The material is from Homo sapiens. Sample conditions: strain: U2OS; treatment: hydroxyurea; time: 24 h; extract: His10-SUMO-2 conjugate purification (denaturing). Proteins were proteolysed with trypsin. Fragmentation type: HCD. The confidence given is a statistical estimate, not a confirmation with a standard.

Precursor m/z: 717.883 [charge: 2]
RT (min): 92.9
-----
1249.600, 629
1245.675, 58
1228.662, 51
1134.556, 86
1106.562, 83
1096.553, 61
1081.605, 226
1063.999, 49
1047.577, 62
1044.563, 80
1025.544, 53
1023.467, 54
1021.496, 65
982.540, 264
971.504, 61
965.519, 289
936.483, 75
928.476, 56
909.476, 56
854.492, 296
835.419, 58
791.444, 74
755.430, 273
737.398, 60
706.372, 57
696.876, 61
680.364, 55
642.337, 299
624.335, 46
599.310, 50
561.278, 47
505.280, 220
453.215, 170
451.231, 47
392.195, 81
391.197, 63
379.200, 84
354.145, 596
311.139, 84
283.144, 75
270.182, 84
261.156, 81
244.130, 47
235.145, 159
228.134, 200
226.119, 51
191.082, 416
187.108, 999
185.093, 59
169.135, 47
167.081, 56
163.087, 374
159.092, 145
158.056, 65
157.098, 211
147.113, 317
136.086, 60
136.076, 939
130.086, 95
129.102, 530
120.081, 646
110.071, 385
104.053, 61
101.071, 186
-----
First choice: [Carbamyl]-FYVQVLHLMNK
Estimated probability: 99%
Modifications: carbamylation on the N-terminus
Calculated monoisotopic mass: 1433.7489 Da
Intensity explained: 63%
Protein's organism: Homo sapiens
Measured neutral mass: 1433.751 Da
Residues the ladder does not order: none
Fragment assignments: 101.071: Imm-Q, 104.053: Imm-M, 110.071: Imm-H, 120.081: Imm-F, 129.102: y1-H2O, 130.086: y1-NH3, 136.076: Imm-Y, 147.113: y1, 163.087: a1, 191.082: b1, 228.134: int. VQ, 244.130: y2-NH3, 261.156: y2, 354.145: b2, 391.197: int. YVQ, 392.195: y3, 453.215: b3, 505.280: y4, 642.337: y5, 755.430: y6, 854.492: y7, 965.519: y8-NH3, 982.540: y8, 1025.544: b8-H2O, 1081.605: y9